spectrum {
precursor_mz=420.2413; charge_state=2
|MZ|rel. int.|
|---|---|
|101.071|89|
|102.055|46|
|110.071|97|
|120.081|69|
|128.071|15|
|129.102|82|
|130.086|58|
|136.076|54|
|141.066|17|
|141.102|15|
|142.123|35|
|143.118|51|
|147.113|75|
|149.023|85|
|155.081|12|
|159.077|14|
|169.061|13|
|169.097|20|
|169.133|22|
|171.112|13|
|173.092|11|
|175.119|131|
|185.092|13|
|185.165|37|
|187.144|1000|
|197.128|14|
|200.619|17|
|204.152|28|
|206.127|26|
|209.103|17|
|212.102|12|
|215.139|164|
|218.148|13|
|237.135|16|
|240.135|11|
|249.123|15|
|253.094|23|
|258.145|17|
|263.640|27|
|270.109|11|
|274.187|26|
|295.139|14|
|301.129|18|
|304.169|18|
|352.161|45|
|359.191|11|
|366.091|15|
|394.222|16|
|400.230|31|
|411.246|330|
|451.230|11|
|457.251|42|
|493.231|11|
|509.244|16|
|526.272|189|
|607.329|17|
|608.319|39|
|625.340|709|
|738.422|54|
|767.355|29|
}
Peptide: TIVDHVR
Match probability: 99%
Other contenders: none close
Mods: none | Chemical formula: C36H62N12O11 | Error: +2.3 ppm | Cleavages seen: 6 of 6 | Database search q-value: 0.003 | Protein: Transketolase (tkta, E7F8S4) | Protein positions: 545-551 | Organism: Danio rerio | Order not fixed by the main ion series: none
Fragment annotation:
110.071	immonium H
175.119	y1
187.144	a2
197.128	b2-H2O
215.139	b2
237.135	HV internal
253.094	DH internal
263.640	y4^2
274.187	y2
304.169	y5-H2O^2
352.161	VDH internal
394.222	y3-NH3
411.246	y3
451.230	VDHV internal
509.244	y4-NH3
526.272	y4
607.329	y5-H2O
608.319	y5-NH3
625.340	y5
738.422	y6

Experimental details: Source species: Danio rerio. Recorded for this sample: material: larval heads. Proteins were subjected to digestion with trypsin. Spectrometer: Q Exactive. These are deconvoluted peaks, so an ion of higher charge, the precursor included, can appear at its 1+ m/z.